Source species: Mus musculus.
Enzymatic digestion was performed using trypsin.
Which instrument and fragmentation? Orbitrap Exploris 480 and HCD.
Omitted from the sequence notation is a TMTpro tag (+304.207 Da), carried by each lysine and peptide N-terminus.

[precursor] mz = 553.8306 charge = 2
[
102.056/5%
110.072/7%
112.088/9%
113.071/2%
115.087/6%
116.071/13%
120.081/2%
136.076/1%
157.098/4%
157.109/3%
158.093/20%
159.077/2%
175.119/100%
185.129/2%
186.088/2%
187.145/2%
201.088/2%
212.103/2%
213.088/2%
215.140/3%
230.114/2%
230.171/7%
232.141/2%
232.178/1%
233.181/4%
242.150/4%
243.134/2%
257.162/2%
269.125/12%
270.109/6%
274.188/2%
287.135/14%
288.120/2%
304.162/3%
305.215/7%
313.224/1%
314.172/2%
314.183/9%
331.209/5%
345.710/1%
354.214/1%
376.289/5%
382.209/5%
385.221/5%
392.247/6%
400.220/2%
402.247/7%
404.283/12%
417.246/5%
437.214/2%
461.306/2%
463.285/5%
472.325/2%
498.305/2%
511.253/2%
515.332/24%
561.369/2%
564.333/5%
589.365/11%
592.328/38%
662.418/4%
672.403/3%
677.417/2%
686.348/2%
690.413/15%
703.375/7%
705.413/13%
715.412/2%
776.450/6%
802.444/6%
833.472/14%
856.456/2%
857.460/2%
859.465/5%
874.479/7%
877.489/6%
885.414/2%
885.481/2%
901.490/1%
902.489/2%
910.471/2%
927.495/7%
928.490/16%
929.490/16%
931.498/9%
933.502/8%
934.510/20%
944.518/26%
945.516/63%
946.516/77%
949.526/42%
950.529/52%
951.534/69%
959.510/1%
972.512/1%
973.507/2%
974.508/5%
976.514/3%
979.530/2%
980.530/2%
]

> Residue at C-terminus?
Arginine (R)

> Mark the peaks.
102.056: Imm-E
112.088: Imm-R-NH3
157.109: y1-H2O
158.093: y1-NH3
175.119: y1
242.150: int. IAG
257.162: y2-NH3
274.188: y2
305.215: cleaved tag
314.172: int. AEI
314.183: y3-NH3
331.209: y3
385.221: y4-NH3
392.247: b1
402.247: y4
463.285: b2
498.305: y5-NH3
515.332: y5
564.333: a3
592.328: b3
677.417: a4
705.413: b4
715.412: y7
776.450: b5
833.472: b6

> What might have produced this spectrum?
SAEIAGVR, confident
Probably co-isolated: VGQTIER/2 at m/z 553.83, with y2 304.162, y3 417.246, b2 461.306, b3 589.365, b4 690.413, y6 703.375